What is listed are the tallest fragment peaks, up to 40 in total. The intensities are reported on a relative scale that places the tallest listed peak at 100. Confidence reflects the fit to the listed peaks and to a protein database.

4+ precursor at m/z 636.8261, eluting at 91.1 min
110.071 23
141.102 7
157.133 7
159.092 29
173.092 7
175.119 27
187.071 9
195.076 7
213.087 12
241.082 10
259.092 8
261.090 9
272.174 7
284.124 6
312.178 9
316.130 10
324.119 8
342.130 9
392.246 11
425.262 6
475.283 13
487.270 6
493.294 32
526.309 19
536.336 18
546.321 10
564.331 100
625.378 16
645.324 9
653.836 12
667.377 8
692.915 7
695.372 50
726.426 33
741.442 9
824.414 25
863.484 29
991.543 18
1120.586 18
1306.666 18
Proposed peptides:
1. [+304.2071]-STAMEETAIWEQHTVTLHR (confidence 99%)
Mods: a TMTpro tag on the N-terminus | Elemental formula: C104[13C]7H175N29[15N]2O35S | Precursor error: -0.4 ppm | Backbone bonds with an ion: 15 of 18 | Source protein: Tight junction protein 1 (TJP1, Q07157) | Protein positions: 10-28 | Organism: Homo sapiens
Interpreted peaks:
m/z 175.119: y1
m/z 312.178: y2
m/z 425.262: y3
m/z 526.309: y4
m/z 625.378: y5
m/z 726.426: y6
m/z 863.484: y7
m/z 991.543: y8
m/z 1120.586: y9
m/z 1306.666: y10
m/z 653.836: y10^2
m/z 392.246: b1
m/z 493.294: b2
m/z 564.331: b3
m/z 695.372: b4
m/z 824.414: b5
m/z 487.270: y8-18^2
m/z 645.324: y10-17^2
m/z 475.283: b2-18
m/z 546.321: b3-18
m/z 536.336: a3
m/z 667.377: a4
m/z 173.092: int. TA
m/z 241.082: int. EE-18
m/z 259.092: int. EE
m/z 261.090: int. ME
m/z 316.130: int. WE
m/z 110.071: Imm-H
m/z 159.092: Imm-W

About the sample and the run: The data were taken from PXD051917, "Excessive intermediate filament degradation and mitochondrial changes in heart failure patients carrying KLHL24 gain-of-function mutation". Taxonomy: Homo sapiens. Protease for the digest: trypsin. Tandem mass spectra were obtained on Orbitrap Exploris 480 by means of HCD fragmentation.